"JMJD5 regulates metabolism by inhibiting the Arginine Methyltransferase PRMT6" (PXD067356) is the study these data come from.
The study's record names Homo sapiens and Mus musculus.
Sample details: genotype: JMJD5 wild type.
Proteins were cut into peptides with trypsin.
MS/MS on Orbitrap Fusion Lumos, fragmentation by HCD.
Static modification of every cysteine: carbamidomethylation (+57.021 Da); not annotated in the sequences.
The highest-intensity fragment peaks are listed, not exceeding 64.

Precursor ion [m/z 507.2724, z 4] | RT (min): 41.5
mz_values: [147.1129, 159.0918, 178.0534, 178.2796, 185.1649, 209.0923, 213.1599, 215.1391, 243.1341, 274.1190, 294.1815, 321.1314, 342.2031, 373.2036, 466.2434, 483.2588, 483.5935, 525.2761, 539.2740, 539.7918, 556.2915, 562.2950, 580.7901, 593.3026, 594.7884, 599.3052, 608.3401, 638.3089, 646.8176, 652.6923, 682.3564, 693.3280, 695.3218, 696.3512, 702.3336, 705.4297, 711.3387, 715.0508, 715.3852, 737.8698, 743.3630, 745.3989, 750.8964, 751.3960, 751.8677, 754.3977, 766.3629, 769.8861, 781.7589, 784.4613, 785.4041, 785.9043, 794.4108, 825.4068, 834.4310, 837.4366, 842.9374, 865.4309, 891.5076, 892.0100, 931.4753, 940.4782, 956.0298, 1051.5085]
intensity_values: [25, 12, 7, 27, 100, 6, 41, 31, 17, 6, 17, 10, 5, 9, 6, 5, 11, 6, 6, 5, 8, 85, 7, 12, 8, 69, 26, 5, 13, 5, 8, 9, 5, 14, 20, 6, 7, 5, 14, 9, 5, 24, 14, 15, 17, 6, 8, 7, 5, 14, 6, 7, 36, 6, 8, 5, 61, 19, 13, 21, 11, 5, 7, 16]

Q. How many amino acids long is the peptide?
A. The peptide is 17 residues long.

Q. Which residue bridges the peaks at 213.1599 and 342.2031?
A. Delta = 129.0432; match: glutamate (E) (residue mass 129.0426).

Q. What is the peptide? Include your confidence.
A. VLEPSGWRAVWHTNVFK - almost certain

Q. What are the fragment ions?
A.
m/z 147.1129: y1
m/z 159.0918: immonium W
m/z 185.1649: a2
m/z 213.1599: b2
m/z 215.1391: int. LE-CO
m/z 243.1341: int. LE
m/z 294.1815: y2
m/z 342.2031: b3
m/z 373.2036: y6++
m/z 466.2434: y7++
m/z 539.7918: b10-NH3++
m/z 562.2950: y14+++
m/z 608.3401: y5
m/z 745.3989: y6
m/z 750.8964: y12++
m/z 751.3960: y12++ iso1
m/z 785.4041: y13-H2O++
m/z 785.9043: y13-NH3++
m/z 794.4108: y13++
m/z 834.4310: y14-NH3++
m/z 842.9374: y14++
m/z 931.4753: y7
m/z 940.4782: b16++

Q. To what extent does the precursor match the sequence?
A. The computed m/z is 507.2719; the error is therefore +1.0 ppm.

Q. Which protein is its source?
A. SHC SH2 domain-binding protein 1 (SHCBP1, Q8NEM2, Homo sapiens), residues 109 to 125.

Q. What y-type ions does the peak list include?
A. y1, y2, y5, y6, y7, y12, y13 and y14.